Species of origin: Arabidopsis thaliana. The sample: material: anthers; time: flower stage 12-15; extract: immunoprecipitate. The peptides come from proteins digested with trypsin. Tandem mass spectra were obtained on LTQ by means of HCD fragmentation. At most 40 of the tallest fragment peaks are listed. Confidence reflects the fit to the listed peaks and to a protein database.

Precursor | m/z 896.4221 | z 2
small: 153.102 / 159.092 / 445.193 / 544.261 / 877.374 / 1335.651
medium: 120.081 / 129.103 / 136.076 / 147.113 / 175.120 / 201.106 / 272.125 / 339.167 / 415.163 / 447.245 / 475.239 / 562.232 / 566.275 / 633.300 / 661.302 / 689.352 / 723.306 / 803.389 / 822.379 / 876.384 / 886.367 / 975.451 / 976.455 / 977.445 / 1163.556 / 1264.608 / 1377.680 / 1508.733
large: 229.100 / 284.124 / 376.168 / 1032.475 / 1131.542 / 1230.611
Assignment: DAPMFVVGVNEH[Carbamidomethyl]EYK
Match confidence: 50%
Competing matches: DAPMFVVGVNEHE[Carbamidomethyl]YK (20%)
Fragment matches (top candidate): Imm-F 120.081 | y1-H2O 129.103 | Imm-Y 136.076 | y1 147.113 | internal PM-CO 201.106 | internal PM 229.100 | b3 284.124 | internal PMF 376.168 | b4 415.163 | internal PMFV 475.239 | b5 562.232 | y9++ 566.275 | y4 633.300 | b6 661.302 | y13++ 803.389 | y6 876.384 | y7 975.451 | y8 1032.475 | y9 1131.542 | y10 1230.611 | y11 1377.680 | y12 1508.733